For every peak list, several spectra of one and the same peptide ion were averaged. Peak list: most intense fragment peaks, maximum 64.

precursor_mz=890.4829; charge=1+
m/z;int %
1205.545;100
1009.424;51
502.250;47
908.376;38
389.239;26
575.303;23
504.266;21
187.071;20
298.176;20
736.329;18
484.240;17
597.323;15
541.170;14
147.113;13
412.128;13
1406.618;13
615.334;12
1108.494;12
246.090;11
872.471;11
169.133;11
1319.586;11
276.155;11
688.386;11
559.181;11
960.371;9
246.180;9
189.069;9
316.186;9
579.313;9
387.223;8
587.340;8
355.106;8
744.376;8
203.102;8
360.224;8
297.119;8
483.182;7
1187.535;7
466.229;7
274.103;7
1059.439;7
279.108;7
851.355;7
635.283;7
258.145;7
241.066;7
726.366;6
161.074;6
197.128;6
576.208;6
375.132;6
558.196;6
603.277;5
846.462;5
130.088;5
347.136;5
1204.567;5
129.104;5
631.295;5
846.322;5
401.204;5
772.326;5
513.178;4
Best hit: TTIADIEK
Estimated probability: 99%
Modifications: none
Molecular formula: C38H67N9O15
Calculated monoisotopic mass: 889.4757 Da
Share of listed intensity explained: 33%
Backbone bonds with an ion: 6 of 7
Protein match: Outer membrane protein assembly factor BamA (bamA, P0A940)
Taxon: Escherichia coli
Marked peaks:
mz,ion
147.113,y1
276.155,y2
389.239,y3
504.266,y4
575.303,y5
688.386,y6
203.102,b2
316.186,b3
387.223,b4
502.250,b5
615.334,b6
744.376,b7
129.104,y1-H2O
258.145,y2-H2O
484.240,b5-H2O
597.323,b6-H2O
726.366,b7-H2O
587.340,a6
872.471,parent-H2O
401.204,internal TIAD

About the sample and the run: Taxonomy: Escherichia coli. These are HCD spectra.